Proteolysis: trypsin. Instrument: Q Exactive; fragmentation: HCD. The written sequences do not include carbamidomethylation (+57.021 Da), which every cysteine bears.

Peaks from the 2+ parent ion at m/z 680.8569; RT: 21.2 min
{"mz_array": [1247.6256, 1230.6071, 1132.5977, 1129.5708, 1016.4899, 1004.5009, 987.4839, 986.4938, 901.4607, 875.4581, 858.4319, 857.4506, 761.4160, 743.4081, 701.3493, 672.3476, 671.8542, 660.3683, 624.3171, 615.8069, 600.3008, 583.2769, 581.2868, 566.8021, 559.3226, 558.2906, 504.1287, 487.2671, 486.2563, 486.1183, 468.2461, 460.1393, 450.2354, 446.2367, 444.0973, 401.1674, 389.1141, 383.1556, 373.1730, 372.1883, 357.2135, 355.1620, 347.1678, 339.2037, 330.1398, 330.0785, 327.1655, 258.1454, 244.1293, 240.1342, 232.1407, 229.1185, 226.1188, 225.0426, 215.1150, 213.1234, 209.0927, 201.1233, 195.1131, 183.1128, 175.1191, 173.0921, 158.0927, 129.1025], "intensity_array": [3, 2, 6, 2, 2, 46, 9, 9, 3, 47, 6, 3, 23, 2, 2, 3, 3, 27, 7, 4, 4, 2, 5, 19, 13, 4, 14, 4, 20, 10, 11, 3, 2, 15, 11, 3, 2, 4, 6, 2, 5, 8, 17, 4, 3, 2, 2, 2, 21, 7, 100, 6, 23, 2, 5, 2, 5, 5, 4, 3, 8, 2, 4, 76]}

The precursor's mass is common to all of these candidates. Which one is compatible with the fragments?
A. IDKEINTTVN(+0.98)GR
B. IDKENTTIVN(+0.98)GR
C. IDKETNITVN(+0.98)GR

Candidate B: IDKENTTIVN(+0.98)GR. b and y ions matched: 14 for A, 19 for B and 16 for C.

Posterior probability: 99%
Identified fragments: y1-NH3+ (158.0927), y1+ (175.1191), a2+ (201.1233), y2-NH3+ (215.1150), b2+ (229.1185), y2+ (232.1407), internal-KE-H2O (240.1342), internal-DK (244.1293), internal-KE (258.1454), y3-NH3+ (330.1398), b3-H2O+ (339.2037), y3+ (347.1678), internal-DKE-H2O (355.1620), b3+ (357.2135), internal-KEN (372.1883), internal-DKE (373.1730), y4+ (446.2367), b4-H2O+ (468.2461), b4+ (486.2563), y10-NH3++ (558.2906), y5+ (559.3226), y10++ (566.8021), b5-NH3+ (583.2769), b5+ (600.3008), y11-NH3++ (615.8069), y11++ (624.3171), y6+ (660.3683), parent-H2O++ (671.8542), parent-NH3++ (672.3476), b6+ (701.3493), y7-H2O+ (743.4081), y7+ (761.4160), y8-H2O+ (857.4506), y8-NH3+ (858.4319), y8+ (875.4581), y9-H2O+ (986.4938), y9-NH3+ (987.4839), y9+ (1004.5009), b10+ (1129.5708), y10+ (1132.5977), y11-NH3+ (1230.6071), y11+ (1247.6256)